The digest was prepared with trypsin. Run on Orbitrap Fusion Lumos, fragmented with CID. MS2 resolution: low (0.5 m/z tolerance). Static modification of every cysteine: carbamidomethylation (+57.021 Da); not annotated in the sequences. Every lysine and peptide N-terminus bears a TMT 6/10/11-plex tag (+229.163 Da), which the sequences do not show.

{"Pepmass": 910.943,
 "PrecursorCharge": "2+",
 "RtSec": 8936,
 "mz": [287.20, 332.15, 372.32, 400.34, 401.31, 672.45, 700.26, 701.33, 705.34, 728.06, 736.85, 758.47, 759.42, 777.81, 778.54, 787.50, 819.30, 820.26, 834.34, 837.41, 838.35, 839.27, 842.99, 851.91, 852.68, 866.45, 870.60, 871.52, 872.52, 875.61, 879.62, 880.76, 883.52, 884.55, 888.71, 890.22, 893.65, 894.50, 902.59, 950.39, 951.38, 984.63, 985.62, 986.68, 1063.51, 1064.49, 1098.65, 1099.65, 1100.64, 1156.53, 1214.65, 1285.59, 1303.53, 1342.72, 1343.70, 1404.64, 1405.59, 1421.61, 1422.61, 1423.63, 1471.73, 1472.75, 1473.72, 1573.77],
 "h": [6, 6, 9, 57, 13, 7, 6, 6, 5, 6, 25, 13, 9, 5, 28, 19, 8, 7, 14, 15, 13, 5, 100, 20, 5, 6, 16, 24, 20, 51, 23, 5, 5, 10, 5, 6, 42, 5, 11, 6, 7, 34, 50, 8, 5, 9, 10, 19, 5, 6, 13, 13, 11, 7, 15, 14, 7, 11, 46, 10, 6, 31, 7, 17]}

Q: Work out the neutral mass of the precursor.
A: Multiplying (m/z − 1.00728) by 2 gives a neutral mass of 1819.871 Da.

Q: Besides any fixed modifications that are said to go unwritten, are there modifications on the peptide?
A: Yes. To report: oxidation on M5.

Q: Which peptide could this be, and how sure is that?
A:
1. GIPNM(ox)LLNDEETET (confidence 99%)

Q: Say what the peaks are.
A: b(1)+ 287.20 | y(3)-H2O+ 332.15 | a(2)+ 372.32 | b(2)+ 400.34 | b(2)+ 13C 401.31 | y(6)-H2O+ 705.34 | b(5)+ 758.47 | y(7)-H2O+ 819.30 | y(7)+ 837.41 | b(6)+ 871.52 | y(8)+ 950.39 | b(7)+ 984.63 | y(9)+ 1063.51 | b(8)+ 1098.65 | b(10)+ 1342.72 | y(12)-NH3+ 1404.64 | y(12)-NH3+ 13C 1405.59 | y(12)+ 1421.61 | b(11)+ 1471.73

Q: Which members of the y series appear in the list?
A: y7, y8, y9 and y12.

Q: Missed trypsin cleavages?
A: None were missed.

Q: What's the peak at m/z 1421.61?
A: Ion: y(12)+. m/z: 1421.61. Corresponds to the last 12 residues (PNMLLNDEETET), charge 1+.

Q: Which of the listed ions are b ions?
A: b1, b2, b5, b6, b7, b8, b10 and b11.